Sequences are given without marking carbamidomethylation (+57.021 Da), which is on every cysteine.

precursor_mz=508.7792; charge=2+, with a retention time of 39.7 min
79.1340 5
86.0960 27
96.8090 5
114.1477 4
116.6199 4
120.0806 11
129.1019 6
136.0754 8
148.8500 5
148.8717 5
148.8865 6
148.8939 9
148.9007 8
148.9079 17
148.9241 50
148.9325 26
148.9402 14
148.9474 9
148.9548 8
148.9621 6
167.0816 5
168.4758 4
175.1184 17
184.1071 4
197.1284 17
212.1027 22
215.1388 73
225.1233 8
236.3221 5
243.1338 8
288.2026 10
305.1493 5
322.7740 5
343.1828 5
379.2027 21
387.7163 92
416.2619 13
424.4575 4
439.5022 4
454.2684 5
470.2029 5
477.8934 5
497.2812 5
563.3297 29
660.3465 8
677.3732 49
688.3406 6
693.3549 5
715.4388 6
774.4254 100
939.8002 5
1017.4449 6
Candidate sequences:
1) ELPNFQLR, probability 99%
Backbone bonds with an ion: 6 of 7
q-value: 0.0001
Measured neutral mass: 1015.544 Da
Peak assignments: 86.0960 imm. L/I, 120.0806 imm. F, 175.1184 y(1), 184.1071 internal-PN-CO, 212.1027 internal-PN, 215.1388 a(2), 225.1233 b(2)-H2O, 243.1338 b(2), 288.2026 y(2), 379.2027 y(6)-NH3(2+), 387.7163 y(6)(2+), 416.2619 y(3), 563.3297 y(4), 660.3465 y(5)-NH3, 677.3732 y(5), 774.4254 y(6)

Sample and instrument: Species of origin: Prevotella intermedia ATCC 25611 = DSM 20706. Recorded for this sample: strain: ATCC 25611. The digesting enzyme was trypsin. Acquired on Orbitrap Fusion Lumos.